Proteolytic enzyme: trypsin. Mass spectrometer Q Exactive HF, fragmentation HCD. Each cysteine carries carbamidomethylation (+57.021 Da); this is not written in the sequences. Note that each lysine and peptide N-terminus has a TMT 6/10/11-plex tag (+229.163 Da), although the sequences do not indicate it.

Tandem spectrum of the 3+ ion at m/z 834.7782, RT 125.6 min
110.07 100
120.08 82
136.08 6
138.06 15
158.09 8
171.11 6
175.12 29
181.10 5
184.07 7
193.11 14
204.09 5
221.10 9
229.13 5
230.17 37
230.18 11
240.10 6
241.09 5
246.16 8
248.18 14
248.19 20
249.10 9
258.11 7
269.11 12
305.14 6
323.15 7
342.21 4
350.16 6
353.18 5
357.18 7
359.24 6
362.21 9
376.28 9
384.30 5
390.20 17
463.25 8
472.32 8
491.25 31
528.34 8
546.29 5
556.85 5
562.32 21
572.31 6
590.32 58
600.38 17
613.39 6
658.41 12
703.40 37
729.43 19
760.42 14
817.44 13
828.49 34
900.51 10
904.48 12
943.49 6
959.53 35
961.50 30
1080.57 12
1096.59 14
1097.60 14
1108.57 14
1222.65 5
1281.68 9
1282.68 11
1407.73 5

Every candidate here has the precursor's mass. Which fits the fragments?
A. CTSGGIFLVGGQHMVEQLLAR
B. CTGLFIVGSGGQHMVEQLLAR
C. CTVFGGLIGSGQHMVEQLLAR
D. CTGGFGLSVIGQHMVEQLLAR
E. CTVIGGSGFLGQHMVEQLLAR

E.

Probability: 0.99
Peak assignments: y1 = 175.12; y2 = 246.16; y3 = 359.24; y4 = 472.32; y5 = 600.38; y6 = 729.43; y7 = 828.49; y8 = 959.53; y9 = 1096.59; y11 = 1281.68; b1 = 390.20; b2 = 491.25; b3 = 590.32; b4 = 703.40; b5 = 760.42; b6 = 817.44; b7 = 904.48; b8 = 961.50; b9 = 1108.57; y1-NH3 = 158.09; y2-NH3 = 229.13; y3-NH3 = 342.21; b3-H2O = 572.31; b8-H2O = 943.49; a1 = 362.21; a2 = 463.25; a3 = 562.32; a9 = 1080.57; int(IG) = 171.11; int(EQ-H2O) = 240.10; int(EQ) = 258.11; int(HM) = 269.11; int(GQH) = 323.15; int(VEQ) = 357.18; immonium H = 110.07; immonium F = 120.08; intact tag = 230.17; y9 iso1 = 1097.60; y11 iso1 = 1282.68